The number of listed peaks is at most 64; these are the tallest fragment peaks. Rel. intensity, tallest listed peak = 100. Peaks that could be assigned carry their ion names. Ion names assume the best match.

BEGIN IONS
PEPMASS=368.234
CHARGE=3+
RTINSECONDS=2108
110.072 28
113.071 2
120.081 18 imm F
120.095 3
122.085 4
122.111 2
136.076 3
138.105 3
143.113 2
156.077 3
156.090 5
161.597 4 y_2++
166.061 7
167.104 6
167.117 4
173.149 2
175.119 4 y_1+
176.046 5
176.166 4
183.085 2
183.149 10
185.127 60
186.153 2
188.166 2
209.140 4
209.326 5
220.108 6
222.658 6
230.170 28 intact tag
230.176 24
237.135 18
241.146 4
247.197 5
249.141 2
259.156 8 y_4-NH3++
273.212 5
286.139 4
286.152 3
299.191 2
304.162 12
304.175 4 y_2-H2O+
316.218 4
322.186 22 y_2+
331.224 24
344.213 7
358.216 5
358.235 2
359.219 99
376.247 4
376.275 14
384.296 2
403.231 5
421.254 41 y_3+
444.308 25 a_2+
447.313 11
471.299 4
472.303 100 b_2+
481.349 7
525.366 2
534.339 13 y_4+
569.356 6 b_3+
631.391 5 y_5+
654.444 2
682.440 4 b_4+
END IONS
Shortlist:
1. [TMT6plex]-ELPLVFR (confidence 45%)
2. [TMT6plex]-ELLPVFR (confidence 30%)
Observed mass: 1101.680 Da

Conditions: The sample under study is from Homo sapiens. Experimental condition: run type: fraction series; material: cells; fraction: 3. The protein sample was treated with trypsin for digestion. Instrument: Q Exactive HF; fragmentation: HCD.